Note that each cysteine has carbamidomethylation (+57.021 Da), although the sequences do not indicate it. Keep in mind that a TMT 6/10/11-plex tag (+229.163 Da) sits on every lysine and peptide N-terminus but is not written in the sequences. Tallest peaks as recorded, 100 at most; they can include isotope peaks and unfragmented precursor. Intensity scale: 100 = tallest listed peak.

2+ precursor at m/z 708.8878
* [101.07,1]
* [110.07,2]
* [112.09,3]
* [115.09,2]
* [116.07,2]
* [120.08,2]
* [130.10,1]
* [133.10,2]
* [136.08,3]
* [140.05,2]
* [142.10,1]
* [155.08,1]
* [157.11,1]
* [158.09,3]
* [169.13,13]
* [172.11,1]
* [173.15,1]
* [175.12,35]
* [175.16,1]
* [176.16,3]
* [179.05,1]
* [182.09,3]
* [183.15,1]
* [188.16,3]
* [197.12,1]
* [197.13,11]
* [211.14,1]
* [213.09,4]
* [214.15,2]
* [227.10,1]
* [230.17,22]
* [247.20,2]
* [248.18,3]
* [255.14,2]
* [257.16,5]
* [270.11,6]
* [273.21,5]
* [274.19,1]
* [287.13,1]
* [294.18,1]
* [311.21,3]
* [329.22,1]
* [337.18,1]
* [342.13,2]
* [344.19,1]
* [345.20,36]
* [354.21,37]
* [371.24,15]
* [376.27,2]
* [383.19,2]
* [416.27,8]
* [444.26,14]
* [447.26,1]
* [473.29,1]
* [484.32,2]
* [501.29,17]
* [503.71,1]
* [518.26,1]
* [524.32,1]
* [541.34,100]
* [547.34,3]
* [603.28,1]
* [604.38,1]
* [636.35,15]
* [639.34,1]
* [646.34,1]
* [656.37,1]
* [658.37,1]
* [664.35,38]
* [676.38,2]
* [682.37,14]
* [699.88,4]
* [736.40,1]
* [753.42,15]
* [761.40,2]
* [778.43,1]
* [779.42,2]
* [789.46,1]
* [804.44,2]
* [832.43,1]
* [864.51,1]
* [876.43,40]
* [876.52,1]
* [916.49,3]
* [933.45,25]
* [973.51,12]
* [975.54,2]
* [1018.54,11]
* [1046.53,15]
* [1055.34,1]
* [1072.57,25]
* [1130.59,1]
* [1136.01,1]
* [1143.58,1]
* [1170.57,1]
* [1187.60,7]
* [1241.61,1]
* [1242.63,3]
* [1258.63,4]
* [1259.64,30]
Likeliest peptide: DVGYPDGIPVR
Conf.: confident
Molecular formula: C61[13C]4H102N15[15N]O19
Calculated monoisotopic mass: 1415.7612 Da
Cleavages seen: 10 of 10
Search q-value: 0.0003
Protein: Group XV phospholipase A2 (NEMVEDRAFT_v1g192479, A7SQQ2)
Residues: 296-306
Organism: Nematostella vectensis
Precursor neutral mass: 1415.761 Da
Matched peaks:
  112.09 imm(R-NH3)
  136.08 imm(Y)
  157.11 y1-H2O
  158.09 y1-NH3
  169.13 internal PV-CO
  175.12 y1
  183.15 internal IP-CO
  197.13 internal PV
  211.14 internal IP
  213.09 internal PD
  230.17 intact tag
  257.16 y2-NH3
  270.11 internal PDG
  274.19 y2
  345.20 b1
  354.21 y3-NH3
  371.24 y3
  383.19 internal PDGI
  416.27 a2
  444.26 b2
  473.29 a3
  484.32 y4
  501.29 b3
  524.32 y5-NH3
  541.34 y5
  636.35 a4
  639.34 y6-NH3
  646.34 b4-H2O
  656.37 y6
  664.35 b4
  699.88 precursor-H2O++
  736.40 y7-NH3
  753.42 y7
  761.40 b5
  876.43 b6
  916.49 y8
  933.45 b7
  973.51 y9
  1018.54 a8
  1046.53 b8
  1072.57 y10
  1143.58 b9

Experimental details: The biological material was derived from Nematostella vectensis. The digest was prepared with trypsin. What were the spectra measured on? Q Exactive.